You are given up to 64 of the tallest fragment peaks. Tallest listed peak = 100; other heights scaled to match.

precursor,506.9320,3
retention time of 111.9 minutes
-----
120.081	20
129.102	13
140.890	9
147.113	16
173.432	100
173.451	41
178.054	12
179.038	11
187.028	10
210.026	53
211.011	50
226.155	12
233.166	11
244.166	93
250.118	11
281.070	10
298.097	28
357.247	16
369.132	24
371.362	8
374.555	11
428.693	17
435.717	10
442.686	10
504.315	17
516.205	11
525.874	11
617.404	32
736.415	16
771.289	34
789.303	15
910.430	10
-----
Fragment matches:
| m/z | ion |
|---|---|
| 147.113 | y1 +K |
| 244.166 | y2 +P |
| 357.247 | y3 +L |
| 504.315 | y4 +F |
| 617.404 | y5 +L |
| 298.097 | b2 +C(cam)H |
| 369.132 | b3 +A |
| 516.205 | b4 +F |
| 789.303 | b7 +DGT |
| 129.102 | y1-H2O |
| 226.155 | y2-H2O |
| 771.289 | b7-H2O |
| 442.686 | b8-H2O++ |
| 120.081 | immonium F |
Proposed sequence: C(cam)HAFDGTILFLPK, 99%
PTMs: carbamidomethylation on C1
Calculated mass: 1517.7701 Da
Precursor error: +2.7 ppm
Explained intensity: 46%
Bond coverage: 9 of 12
Measured neutral mass: 1517.774 Da

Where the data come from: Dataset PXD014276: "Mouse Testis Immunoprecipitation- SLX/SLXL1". Organism(s): Mus musculus. The sample: material: testis lysate; treatment: SLX/SLXL1 antibody immunoprecipitation. Proteolytic enzyme: trypsin. Fragmented by HCD.